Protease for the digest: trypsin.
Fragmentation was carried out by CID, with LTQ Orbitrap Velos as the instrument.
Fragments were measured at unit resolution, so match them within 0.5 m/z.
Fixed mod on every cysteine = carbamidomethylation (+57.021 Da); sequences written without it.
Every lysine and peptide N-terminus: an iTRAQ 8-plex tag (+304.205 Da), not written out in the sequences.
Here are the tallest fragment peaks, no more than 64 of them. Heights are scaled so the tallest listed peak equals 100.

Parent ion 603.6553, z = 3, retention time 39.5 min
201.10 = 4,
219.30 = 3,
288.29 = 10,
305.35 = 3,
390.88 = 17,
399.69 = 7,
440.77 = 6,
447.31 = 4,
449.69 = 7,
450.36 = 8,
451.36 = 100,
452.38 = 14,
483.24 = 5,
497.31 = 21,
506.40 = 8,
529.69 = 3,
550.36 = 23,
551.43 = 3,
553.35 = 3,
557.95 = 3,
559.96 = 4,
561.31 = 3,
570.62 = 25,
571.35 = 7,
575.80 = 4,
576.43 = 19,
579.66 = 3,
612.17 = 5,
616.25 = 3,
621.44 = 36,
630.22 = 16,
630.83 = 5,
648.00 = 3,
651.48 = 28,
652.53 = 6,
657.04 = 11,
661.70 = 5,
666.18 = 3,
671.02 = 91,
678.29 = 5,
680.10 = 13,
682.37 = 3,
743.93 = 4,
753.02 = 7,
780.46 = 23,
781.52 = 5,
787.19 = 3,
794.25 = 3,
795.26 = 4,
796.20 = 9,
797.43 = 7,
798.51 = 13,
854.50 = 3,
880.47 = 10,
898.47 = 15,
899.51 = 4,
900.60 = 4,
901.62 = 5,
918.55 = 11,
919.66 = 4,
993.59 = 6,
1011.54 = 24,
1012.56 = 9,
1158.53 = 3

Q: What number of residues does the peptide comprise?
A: 10 amino acid residues.

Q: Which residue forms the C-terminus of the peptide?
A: Lysine, i.e. K.

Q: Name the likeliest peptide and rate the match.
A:
1) TM(ox)EDTLM(ox)TVK (0.99)

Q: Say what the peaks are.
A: 451.36 y1 | 671.02 b9-18^2+ | 621.44 b8-18^2+ | 651.48 y3 | 1011.54 b6 | 780.46 y4-18 | 550.36 y2 | 497.31 b6-18^2+ | 630.22 b8^2+ | 898.47 b5 | 452.38 y1 iso1 | 798.51 y4 | 680.10 b9^2+ | 880.47 b5-18 | 506.40 b6^2+ | 652.53 y3 iso1 | 440.77 b5-18^2+ | 899.51 b5 iso1 | 551.43 y2 iso1 | 1158.53 b7 | 682.37 b3 | 553.35 b2